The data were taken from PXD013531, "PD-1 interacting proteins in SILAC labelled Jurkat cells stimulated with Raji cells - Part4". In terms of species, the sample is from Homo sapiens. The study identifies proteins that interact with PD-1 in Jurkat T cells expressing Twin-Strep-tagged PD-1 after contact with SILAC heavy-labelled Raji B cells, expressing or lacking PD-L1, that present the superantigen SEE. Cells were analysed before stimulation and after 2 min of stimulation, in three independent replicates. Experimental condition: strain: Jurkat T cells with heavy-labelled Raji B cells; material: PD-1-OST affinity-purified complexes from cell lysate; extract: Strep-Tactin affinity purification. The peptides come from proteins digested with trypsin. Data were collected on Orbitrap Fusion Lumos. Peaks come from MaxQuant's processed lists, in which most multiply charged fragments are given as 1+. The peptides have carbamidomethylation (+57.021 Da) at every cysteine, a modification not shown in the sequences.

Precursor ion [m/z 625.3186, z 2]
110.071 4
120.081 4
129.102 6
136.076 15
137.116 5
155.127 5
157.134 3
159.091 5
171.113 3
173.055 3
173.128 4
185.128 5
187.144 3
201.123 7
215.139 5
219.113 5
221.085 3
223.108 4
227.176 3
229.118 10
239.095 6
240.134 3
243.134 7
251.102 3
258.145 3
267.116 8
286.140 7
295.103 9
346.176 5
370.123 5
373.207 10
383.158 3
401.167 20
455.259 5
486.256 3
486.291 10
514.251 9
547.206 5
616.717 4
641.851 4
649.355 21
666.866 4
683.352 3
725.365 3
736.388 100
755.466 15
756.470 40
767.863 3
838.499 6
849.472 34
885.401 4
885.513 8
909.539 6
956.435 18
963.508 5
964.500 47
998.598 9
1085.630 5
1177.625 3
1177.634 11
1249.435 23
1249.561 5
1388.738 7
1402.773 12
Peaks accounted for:
- 736.388: y6+
- 964.500: y8+
- 849.472: y7+
- 649.355: y5+
- 401.167: b4+
- 136.076: Imm-Y
- 486.291: y4+
- 229.118: int(DL)
- 373.207: y3+
- 514.251: b5+
- 201.123: int(IS)
- 286.140: b3+
- 185.128: y1+
- 215.139: int(IT)
- 223.108: int(SY-CO)
- 173.128: int(IS-CO)
- 486.256: a5+
- 251.102: int(SY)
- 258.145: a3+
- 173.055: b2+
- 187.144: int(IT-CO)
- 383.158: b4-H2O+
Best candidate: GDLDISYITSR[+10.0083], probability 0.99
Formula: C47[13C]6H86N10[15N]4O20 | Mass error: +0.1 ppm | Matched intensity: 53% | Bond coverage: 8 of 10 | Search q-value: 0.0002 | Species: Homo sapiens | Residues the ladder does not order: G1-D2, T9-S10